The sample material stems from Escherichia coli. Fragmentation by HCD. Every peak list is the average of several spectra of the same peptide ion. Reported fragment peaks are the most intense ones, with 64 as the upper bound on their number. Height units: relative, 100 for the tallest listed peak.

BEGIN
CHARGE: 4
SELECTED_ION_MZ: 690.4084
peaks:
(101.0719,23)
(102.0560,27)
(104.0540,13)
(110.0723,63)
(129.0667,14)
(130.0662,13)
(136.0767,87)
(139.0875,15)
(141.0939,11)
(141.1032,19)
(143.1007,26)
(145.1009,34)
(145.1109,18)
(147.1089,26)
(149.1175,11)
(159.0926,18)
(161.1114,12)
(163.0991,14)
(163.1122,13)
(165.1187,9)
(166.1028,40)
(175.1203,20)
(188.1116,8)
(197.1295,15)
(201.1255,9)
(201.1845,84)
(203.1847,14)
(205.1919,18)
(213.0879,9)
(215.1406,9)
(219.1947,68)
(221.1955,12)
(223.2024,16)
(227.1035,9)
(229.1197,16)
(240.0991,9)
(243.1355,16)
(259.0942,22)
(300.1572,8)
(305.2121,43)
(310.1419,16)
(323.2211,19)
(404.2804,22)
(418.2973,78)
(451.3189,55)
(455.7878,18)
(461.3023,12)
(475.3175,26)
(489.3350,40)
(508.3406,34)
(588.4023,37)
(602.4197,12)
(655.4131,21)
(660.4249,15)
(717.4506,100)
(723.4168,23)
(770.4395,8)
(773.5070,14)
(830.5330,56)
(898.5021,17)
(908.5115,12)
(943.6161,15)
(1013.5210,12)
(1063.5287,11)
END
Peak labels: [(451.3189, "y1 +K[iTRAQ8plex]"), (508.3406, "y2 +G"), (655.4131, "y3 +F"), (770.4395, "y4 +D"), (898.5021, "y6 +GA"), (1013.5210, "y7 +N[Deamidated]"), (723.4168, "y8^2 +K[iTRAQ8plex]"), (908.5115, "y11^2 +EQI"), (418.2973, "b1 +[iTRAQ8plex]-L"), (489.3350, "b2 +A"), (602.4197, "b3 +L"), (717.4506, "b4 +D"), (830.5330, "b5 +L"), (943.6161, "b6 +L"), (300.1572, "internal ALD"), (101.0719, "imm(Q)"), (102.0560, "imm(E)"), (305.2121, "whole tag")]
Proposed peptide: [iTRAQ8plex]-LALDLLEQIK[iTRAQ8plex]N[Deamidated]GADFGK[iTRAQ8plex] - confident
Mods: an iTRAQ 8-plex tag on the N-terminus, an iTRAQ 8-plex tag on K10, deamidation on N11 and an iTRAQ 8-plex tag on K17
Chemical formula: C104[13C]21H208N29[15N]3O36
Intensity explained: 37%
Protein's organism: Escherichia coli
Residues the ladder does not order: E7-I9, G12-A13